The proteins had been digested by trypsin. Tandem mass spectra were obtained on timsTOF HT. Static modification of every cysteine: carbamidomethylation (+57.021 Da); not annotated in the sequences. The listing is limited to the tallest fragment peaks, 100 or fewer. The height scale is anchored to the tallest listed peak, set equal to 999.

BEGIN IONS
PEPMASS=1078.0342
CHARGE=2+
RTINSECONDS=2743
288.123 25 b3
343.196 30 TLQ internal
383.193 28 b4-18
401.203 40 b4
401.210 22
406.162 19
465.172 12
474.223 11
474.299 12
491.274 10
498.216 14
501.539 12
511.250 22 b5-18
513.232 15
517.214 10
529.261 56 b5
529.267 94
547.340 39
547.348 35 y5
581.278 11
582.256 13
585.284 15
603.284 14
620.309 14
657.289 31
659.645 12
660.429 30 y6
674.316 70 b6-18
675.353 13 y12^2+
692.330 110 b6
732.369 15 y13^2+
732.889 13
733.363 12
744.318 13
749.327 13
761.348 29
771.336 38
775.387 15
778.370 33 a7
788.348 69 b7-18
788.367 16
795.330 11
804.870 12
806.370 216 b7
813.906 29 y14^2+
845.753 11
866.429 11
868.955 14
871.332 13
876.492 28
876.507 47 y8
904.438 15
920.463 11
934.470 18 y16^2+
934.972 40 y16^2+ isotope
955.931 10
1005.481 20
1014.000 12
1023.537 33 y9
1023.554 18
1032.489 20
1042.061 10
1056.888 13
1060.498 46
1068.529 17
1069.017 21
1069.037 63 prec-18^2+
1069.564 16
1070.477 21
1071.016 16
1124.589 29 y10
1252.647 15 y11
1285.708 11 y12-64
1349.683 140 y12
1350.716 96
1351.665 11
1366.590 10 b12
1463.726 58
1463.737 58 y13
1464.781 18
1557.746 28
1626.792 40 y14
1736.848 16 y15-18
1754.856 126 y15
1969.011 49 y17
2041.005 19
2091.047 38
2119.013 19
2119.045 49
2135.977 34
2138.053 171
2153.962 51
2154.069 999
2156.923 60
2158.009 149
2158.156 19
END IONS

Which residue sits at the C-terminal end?
Lysine, symbol K.

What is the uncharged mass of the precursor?
Multiplying (m/z − 1.00728) by 2 gives a neutral mass of 2154.054 Da.

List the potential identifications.
DATLQYNPQTM[Oxidation]SELSTLVK
Est. probability: 99%
Not ruled out: none found

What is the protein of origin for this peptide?
M13 family peptidase (D1632_14295, A0A3M7L7M8), residues 248 to 266 (not unique: other genes encoding it, 1).

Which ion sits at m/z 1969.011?
That peak, m/z 1969.011, is y17: the last 17 residues (TLQYNPQTMSELSTLVK), charge 1+.

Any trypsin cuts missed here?
No, none.